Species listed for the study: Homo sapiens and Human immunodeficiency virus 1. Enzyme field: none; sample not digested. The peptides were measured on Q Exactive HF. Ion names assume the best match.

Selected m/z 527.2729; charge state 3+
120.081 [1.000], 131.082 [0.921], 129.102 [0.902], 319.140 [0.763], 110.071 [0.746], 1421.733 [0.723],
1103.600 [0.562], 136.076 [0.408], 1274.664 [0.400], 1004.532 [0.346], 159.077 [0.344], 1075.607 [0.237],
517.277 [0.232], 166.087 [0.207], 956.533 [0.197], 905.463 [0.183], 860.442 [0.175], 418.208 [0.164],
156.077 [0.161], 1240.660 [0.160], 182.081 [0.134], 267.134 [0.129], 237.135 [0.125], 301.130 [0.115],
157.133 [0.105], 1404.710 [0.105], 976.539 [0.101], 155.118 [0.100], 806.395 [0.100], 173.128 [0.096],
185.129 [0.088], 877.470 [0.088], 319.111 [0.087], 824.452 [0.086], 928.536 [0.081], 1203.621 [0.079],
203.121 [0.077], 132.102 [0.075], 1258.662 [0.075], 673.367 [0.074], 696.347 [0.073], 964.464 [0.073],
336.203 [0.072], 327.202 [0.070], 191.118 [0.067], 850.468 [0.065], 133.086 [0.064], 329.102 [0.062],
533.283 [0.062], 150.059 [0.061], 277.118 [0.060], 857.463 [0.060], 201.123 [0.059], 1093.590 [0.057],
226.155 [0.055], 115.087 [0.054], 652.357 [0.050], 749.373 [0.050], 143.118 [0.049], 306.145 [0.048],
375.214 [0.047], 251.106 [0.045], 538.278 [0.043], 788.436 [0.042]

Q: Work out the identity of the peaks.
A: y1 +Y 182.081 | y2 +H 319.140 | y3 +V 418.208 | y4 +V 517.277 | y6 +GV 673.367 | y10 1203.621 | y11 +A 1274.664 | y12 +F 1421.733 | b2 +SA 159.077 | b3 +F 306.145 | b5 +AR 533.283 | b6 +Y 696.347 | b9 +PNG 964.464 | y2-18 301.130 | y12-17 1404.710 | a2 131.082 | int. VH 237.135 | int. VVH 336.203 | int. FAR 375.214 | int. FARY 538.278 | imm. H 110.071 | imm. F 120.081 | imm. Y 136.076

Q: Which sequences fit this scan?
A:
  SAFARYPNGVVVHY [almost certain, 99%]

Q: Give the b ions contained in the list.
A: b2, b3, b5, b6 and b9.